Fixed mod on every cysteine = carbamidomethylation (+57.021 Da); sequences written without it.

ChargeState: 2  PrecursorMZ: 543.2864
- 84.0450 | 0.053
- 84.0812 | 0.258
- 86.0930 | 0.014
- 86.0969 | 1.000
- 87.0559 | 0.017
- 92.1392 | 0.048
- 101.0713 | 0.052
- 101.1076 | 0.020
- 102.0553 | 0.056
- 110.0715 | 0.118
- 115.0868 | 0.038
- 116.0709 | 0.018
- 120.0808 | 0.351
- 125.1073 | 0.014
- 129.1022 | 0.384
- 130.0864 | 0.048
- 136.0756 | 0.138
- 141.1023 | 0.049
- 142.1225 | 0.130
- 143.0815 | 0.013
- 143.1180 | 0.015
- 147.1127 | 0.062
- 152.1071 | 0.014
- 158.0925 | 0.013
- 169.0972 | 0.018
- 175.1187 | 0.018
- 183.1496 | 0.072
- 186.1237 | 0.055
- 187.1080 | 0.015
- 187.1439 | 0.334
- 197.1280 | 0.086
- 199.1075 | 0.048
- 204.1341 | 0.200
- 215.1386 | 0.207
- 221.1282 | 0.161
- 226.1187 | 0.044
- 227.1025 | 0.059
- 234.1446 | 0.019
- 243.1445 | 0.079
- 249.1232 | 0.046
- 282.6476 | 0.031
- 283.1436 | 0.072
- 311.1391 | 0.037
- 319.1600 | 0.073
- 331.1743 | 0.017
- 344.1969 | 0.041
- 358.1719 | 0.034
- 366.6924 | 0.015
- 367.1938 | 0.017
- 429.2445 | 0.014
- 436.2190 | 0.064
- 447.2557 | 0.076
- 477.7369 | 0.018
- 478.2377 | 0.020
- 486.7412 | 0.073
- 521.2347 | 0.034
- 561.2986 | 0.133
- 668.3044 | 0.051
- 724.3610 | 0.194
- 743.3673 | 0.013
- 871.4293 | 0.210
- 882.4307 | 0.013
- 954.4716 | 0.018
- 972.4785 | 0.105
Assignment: ITFYNKDGK (very strong, 99%)
PTMs: none | Molecular formula: C50H76N12O15 | Calculated mass: 1084.5553 Da | Matched intensity: 82% | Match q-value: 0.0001 | Measured neutral mass: 1084.558 Da
Matched peaks: 147.1127 y1 | 204.1341 y2 | 319.1600 y3 | 447.2557 y4 | 561.2986 y5 | 724.3610 y6 | 871.4293 y7 | 436.2190 y7^2 | 972.4785 y8 | 486.7412 y8^2 | 215.1386 b2 | 882.4307 b7 | 129.1022 y1-H2O | 130.0864 y1-NH3 | 186.1237 y2-H2O | 187.1080 y2-NH3 | 429.2445 y4-H2O | 954.4716 y8-H2O | 477.7369 y8-H2O^2 | 197.1280 b2-H2O | 344.1969 b3-H2O | 187.1439 a2 | 221.1282 int(TF-CO) | 243.1445 int(NK) | 249.1232 int(TF) | 283.1436 int(FY-CO) | 311.1391 int(FY) | 358.1719 int(NKD) | 521.2347 int(YNKD) | 84.0812 immonium K-NH3 | 86.0969 immonium L/I | 87.0559 immonium N | 101.1076 immonium K | 120.0808 immonium F | 136.0756 immonium Y | 478.2377 y8-H2O^2 iso1

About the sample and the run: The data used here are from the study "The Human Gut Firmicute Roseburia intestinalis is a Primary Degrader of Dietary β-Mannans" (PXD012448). This sample is of Roseburia intestinalis L1-82 origin. Experimental condition: strain: L1-82; genome: PRJNA30005; medium: YCFA with 0.5% glucose; time: mid-exponential phase. Enzymatic digestion was performed using trypsin. MS/MS on Q Exactive, fragmentation by HCD.